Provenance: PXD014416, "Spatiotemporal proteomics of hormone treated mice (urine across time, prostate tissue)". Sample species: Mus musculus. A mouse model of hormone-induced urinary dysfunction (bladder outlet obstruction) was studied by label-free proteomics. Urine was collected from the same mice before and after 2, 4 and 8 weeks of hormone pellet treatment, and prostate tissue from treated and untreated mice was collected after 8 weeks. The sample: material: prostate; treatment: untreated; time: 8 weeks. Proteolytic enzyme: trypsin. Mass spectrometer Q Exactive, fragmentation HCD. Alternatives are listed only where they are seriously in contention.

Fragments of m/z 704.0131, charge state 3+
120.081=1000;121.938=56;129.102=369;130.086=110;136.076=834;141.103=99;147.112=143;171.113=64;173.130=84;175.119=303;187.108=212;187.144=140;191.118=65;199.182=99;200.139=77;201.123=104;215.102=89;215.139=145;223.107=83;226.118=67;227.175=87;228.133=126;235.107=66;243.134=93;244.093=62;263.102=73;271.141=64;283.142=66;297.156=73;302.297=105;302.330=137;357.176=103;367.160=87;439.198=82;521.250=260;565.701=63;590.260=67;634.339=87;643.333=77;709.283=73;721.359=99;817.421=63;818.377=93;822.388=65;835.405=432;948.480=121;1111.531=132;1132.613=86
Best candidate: LENINGVSDGYLNSLC(+57.02)SVR (good, 90%)
Elemental formula: C88H144N26O32S
Mass error: +0.7 ppm
Intensity explained: 37%
Bond coverage: 8 of 18
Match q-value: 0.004
Protein: Desmoplakin (Dsp, E9Q557)
Position in protein: 765-783
Neutral mass: 2109.017 Da
Residues the ladder does not order: L1-E2, I4-Y11, C16-V18
Fragment ions:
136.076  immonium Y
175.119  y1
215.139  a2
243.134  b2
271.141  int(NGV)
357.176  b3
521.250  y4
634.339  y5
721.359  y6
818.377  y7-NH3
835.405  y7
948.480  y8